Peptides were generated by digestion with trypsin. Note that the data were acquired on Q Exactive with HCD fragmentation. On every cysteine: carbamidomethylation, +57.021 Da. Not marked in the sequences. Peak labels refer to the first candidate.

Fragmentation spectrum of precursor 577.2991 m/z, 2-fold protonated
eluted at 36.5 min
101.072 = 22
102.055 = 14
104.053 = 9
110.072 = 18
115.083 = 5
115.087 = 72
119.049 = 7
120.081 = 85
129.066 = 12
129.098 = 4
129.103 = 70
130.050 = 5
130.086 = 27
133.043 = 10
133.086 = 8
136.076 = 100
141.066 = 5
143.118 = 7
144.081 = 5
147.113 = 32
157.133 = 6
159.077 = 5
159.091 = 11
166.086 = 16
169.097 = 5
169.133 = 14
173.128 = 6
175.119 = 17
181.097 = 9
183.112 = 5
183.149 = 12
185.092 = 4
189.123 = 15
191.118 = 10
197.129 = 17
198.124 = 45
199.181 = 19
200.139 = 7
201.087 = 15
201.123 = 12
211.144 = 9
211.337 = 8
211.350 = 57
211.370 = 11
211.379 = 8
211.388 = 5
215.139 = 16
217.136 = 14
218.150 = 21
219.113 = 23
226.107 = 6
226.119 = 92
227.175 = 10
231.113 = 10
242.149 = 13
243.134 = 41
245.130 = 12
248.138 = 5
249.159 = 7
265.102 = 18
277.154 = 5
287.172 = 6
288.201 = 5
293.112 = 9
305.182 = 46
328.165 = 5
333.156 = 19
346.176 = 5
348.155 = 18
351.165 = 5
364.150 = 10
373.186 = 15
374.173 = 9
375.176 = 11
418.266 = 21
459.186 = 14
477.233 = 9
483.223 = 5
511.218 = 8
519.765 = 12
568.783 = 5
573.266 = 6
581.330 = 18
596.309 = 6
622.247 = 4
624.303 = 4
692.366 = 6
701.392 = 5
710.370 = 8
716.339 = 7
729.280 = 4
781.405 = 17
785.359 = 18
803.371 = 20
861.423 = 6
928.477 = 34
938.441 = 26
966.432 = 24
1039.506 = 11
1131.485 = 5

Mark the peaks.
147.113  y1
218.150  y2
305.182  y3
418.266  y4
581.330  y5
710.370  y6
781.405  y7
928.477  y8
226.119  b2
373.186  b3
573.266  b5
129.103  y1-18
130.086  y1-17
200.139  y2-18
201.123  y2-17
287.172  y3-18
692.366  y6-18
1039.506  y9-17
519.765  y9-18^2+
198.124  a2
568.783  precursor-17^2+
348.155  FAE internal
364.150  AEY internal
477.233  AEYL internal
511.218  FAEY internal
101.072  Q immonium
102.055  E immonium
120.081  F immonium
136.076  Y immonium

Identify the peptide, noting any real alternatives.
PQFAEYLSAK (very strong, 99%)